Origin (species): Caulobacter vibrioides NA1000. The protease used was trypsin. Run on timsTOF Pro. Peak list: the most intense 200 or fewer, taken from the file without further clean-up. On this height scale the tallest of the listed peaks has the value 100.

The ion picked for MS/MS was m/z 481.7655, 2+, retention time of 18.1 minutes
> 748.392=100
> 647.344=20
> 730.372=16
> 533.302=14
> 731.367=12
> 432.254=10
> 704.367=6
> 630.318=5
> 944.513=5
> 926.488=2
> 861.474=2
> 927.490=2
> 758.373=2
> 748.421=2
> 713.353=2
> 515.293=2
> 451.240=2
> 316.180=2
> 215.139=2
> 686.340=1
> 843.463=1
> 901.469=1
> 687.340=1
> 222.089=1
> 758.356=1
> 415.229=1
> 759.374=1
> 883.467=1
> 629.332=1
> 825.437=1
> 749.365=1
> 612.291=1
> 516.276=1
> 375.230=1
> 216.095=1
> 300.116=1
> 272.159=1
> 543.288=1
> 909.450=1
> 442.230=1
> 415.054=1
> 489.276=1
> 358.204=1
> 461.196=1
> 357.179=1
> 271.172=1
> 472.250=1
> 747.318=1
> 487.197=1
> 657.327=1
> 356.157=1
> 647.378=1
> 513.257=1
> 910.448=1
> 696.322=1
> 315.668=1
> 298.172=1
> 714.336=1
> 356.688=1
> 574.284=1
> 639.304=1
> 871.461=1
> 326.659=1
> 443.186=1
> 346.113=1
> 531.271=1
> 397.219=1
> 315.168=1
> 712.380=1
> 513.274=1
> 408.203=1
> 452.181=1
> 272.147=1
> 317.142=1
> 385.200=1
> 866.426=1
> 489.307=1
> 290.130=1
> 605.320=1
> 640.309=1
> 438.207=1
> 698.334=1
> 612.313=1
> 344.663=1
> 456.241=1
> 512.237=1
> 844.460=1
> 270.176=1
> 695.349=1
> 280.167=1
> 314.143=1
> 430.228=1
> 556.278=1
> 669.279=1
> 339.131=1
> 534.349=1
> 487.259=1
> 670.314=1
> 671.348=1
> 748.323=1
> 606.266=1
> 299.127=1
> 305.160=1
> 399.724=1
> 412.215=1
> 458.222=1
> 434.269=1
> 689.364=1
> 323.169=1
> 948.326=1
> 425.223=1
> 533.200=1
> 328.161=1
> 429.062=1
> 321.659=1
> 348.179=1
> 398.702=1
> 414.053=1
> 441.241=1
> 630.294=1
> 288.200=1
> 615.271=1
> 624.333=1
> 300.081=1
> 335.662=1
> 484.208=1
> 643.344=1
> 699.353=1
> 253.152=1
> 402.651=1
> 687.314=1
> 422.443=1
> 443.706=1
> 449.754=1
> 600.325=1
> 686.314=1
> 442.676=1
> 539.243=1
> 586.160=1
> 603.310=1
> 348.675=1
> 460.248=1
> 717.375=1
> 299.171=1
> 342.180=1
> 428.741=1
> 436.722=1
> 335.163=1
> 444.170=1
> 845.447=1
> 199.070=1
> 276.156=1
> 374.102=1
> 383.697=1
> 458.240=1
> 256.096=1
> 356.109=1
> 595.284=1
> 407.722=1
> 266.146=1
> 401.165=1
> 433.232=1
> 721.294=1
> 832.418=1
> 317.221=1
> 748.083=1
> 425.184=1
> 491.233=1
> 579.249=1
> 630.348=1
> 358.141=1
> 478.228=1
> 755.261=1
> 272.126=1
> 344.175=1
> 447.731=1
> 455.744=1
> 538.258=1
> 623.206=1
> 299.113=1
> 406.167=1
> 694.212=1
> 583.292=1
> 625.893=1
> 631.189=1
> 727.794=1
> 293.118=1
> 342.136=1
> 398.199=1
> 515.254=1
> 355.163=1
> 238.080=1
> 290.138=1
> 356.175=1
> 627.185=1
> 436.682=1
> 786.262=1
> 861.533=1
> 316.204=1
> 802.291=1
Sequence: TITNTGSIR - near certain, 99%
Calculated monoisotopic mass: 961.5193 Da; Precursor error: -2.9 ppm; Backbone bonds with an ion: 7 of 8; Species: Caulobacter vibrioides; Stretches of unproven order: I8-R9
Annotation:
  288.200 y2
  375.230 y3
  432.254 y4
  533.302 y5
  647.344 y6
  748.392 y7
  861.474 y8
  215.139 b2
  430.228 b4
  531.271 b5
  271.172 y2-NH3
  358.204 y3-NH3
  415.229 y4-NH3
  515.293 y5-H2O
  516.276 y5-NH3
  629.332 y6-H2O
  630.318 y6-NH3
  315.168 y6-H2O 2+
  843.463 y8-H2O
  298.172 b3-H2O
  412.215 b4-H2O
  216.095 int(TN)
  317.142 int(TNT)
  844.460 y8-H2O isotope